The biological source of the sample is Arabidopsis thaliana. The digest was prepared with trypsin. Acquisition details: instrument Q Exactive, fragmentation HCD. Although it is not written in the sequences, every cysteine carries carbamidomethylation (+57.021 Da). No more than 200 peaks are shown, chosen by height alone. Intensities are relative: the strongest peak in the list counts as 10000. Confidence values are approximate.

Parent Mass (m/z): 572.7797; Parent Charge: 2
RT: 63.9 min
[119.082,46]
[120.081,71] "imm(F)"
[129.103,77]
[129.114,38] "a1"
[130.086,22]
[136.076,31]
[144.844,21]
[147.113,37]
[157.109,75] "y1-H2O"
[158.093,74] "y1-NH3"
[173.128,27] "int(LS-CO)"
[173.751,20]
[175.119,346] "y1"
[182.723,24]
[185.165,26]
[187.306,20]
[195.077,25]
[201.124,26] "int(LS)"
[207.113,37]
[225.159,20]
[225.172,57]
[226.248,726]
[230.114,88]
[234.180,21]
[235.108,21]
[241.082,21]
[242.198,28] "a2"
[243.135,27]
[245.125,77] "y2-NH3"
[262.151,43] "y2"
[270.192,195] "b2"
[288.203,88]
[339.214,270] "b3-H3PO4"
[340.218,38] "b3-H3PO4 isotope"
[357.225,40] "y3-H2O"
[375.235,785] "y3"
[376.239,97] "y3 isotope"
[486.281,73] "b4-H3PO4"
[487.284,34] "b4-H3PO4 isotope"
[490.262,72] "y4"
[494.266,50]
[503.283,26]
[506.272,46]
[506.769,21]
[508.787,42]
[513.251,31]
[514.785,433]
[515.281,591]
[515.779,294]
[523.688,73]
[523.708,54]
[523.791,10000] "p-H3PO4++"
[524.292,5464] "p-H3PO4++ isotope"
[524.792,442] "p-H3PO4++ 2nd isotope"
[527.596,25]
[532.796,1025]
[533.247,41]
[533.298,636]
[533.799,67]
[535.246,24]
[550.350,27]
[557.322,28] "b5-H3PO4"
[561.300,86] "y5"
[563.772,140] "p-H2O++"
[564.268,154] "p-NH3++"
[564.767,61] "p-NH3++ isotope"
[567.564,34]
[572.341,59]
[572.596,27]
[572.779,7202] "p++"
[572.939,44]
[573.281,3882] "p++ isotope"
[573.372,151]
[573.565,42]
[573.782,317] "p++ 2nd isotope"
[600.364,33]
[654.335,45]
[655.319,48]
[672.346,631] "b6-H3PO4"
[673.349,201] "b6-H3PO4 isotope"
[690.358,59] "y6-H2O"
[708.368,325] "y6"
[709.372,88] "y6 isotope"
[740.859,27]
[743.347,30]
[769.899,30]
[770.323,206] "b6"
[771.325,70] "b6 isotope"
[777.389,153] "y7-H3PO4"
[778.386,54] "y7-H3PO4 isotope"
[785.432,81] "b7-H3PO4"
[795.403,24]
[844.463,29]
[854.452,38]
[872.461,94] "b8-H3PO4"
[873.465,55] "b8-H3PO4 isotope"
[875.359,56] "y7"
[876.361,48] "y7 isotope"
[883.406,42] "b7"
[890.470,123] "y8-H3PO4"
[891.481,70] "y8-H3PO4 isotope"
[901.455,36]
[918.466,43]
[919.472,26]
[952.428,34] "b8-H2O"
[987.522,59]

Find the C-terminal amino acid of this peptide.
R = arginine.

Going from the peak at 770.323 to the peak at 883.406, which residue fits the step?
For a gap of 113.083, the match is leucine or isoleucine (L/I), with residue mass 113.084.

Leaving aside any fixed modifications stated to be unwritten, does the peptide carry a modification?
Yes, it bears phosphorylation on S3.

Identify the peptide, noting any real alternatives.
RLS[Phospho]FADLSR
Conf.: firm, 99%

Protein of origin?
Probable serine/threonine-protein kinase PBL15 (PBL15, Q9SY91), residues 58 to 66 (shared; other genes: 2).

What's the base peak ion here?
m/z 523.791 is due to p-H3PO4++, that is, the whole peptide after loss of phosphoric acid.

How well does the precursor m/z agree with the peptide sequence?
With a calculated m/z of 572.7792, the error comes to +0.9 ppm.